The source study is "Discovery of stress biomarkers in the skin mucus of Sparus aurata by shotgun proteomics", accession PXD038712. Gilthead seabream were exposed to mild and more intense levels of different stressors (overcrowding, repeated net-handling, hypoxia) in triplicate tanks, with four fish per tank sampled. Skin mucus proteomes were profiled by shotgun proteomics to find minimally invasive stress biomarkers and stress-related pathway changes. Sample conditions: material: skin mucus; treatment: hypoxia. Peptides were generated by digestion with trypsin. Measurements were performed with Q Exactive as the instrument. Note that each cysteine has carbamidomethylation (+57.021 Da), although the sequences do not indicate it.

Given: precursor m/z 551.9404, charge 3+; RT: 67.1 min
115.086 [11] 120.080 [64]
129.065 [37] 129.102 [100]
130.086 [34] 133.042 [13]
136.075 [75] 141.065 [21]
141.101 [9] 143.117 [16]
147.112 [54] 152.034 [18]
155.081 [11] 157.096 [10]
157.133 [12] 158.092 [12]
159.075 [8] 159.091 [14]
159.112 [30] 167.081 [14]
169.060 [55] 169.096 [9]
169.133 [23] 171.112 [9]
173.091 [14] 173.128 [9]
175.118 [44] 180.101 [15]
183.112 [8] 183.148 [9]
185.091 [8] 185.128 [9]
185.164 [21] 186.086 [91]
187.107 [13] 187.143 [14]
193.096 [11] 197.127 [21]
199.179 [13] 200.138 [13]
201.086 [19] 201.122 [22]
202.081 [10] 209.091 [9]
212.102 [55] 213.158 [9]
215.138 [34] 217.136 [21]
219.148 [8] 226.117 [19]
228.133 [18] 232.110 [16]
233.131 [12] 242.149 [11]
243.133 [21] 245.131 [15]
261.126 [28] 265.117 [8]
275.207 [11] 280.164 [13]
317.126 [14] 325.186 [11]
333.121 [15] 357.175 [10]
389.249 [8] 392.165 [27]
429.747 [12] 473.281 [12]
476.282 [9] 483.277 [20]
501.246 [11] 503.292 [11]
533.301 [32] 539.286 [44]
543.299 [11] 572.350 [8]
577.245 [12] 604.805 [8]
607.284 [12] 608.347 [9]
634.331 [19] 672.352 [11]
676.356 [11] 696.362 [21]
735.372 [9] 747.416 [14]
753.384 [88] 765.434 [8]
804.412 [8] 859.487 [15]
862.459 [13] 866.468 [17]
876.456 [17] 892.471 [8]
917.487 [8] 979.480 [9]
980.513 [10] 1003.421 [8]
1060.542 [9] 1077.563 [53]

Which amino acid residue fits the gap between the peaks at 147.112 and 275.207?
That is a gap of 128.095, so it matches lysine (K) (residue mass 128.095).

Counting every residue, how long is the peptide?
The peptide is 15 residues long.

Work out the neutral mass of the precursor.
Using (m/z − 1.00728) × 3, the mass is 1652.799 Da.

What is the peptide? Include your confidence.
  GQM[+15.9949]LMPNIGYGSNKK - probable, 85%
  GQMLM[+15.9949]PNIGYGSNKK - unlikely, 10%
The peaks do not settle the modification site.

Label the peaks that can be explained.
y1 at 147.112, y2 at 275.207, y3 at 389.249, y4 at 476.282, y5 at 533.301, y6 at 696.362, y7 at 753.384, y8 at 866.468, y9 at 980.513, y10 at 1077.563, y10²⁺ at 539.286, y11²⁺ at 604.805, b2 at 186.086, b3 at 333.121, b5 at 577.245, y1-H2O at 129.102, y1-NH3 at 130.086, y7-H2O at 735.372, y10-NH3 at 1060.542, b2-NH3 at 169.060, a2 at 158.092, int PNI at 325.186, int M[+15.9949]LM at 392.165, Y immonium at 136.075

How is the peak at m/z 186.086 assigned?
m/z 186.086: b2, the first 2 residues (GQ), charge 1+.